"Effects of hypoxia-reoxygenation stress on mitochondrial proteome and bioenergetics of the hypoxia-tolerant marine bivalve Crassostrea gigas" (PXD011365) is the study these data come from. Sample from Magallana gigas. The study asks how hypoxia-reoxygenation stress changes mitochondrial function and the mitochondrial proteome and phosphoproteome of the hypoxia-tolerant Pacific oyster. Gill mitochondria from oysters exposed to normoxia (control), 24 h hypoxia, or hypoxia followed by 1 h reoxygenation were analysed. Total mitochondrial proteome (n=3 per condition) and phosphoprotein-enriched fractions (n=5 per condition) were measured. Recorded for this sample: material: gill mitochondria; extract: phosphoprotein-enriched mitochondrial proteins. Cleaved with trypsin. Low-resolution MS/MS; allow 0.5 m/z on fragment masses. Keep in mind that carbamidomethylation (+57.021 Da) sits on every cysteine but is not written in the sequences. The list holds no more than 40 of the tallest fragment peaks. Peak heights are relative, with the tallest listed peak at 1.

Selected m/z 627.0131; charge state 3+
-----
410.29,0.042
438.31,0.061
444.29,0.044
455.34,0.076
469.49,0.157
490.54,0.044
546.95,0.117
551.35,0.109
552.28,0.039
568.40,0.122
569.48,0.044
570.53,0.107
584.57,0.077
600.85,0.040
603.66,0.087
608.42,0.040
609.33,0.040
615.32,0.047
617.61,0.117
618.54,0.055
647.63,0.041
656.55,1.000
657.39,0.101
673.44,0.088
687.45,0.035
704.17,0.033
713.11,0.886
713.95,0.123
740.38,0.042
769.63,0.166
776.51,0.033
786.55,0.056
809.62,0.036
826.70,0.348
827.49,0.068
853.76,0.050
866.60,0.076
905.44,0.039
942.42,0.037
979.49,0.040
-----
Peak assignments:
687.45	y7
469.49	y9^2
570.53	y11^2
656.55	y13^2
713.11	y14^2
769.63	y15^2
826.70	y16^2
603.66	y18^3
455.34	b5
568.40	b6
740.38	b8
942.42	b10
608.42	b7-17
551.35	b6-17 or y16^3
569.48	b6 M+1
Peptide: AGVNLLGDSDIHAVTGVLK (confidence 99%)
Modifications: none | Formula: C82H139N23O27 | Calculated monoisotopic mass: 1878.0211 Da | Matched intensity: 68% | Bonds covered: 8 of 18